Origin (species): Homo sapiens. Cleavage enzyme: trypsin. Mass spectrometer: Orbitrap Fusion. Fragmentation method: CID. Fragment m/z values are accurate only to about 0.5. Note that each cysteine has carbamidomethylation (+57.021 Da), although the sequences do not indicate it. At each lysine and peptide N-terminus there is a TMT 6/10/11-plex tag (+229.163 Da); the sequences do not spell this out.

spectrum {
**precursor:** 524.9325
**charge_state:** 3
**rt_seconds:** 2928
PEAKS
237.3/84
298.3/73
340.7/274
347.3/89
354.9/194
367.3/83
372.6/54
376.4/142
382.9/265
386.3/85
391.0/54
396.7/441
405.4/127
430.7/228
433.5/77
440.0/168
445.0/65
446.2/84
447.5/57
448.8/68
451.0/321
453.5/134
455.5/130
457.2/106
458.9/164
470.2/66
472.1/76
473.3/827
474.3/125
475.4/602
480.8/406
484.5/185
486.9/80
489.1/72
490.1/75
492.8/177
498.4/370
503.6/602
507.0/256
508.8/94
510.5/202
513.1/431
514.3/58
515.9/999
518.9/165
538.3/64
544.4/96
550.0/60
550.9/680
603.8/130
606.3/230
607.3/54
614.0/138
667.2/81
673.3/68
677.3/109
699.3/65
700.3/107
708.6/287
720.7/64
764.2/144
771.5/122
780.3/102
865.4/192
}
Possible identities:
1. HMPITSAMQGDR, probability 99%
PTMs: only the fixed ones
Error: +0.3 ppm
Explained intensity: 32%
Cleavages seen: 10 of 11
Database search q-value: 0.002
Protein's organism: Homo sapiens
Peak labels:
b3 2+ 298.3
y3 347.3
b4 2+ 354.9
b1 367.3
y7 2+ 382.9
b5 2+ 405.4
y8 2+ 433.5
b6-H2O 2+ 440.0
b6 2+ 448.8
y4-H2O 457.2
a2 470.2
y4 475.4
b7 2+ 484.5
y9 2+ 490.1
b2 498.4
y10 2+ 538.3
b8 2+ 550.0
y11 2+ 603.8
y5 606.3
y5 M+1 607.3
b9 2+ 614.0
y6 677.3
b11 2+ 700.3
b4 708.6
y8 865.4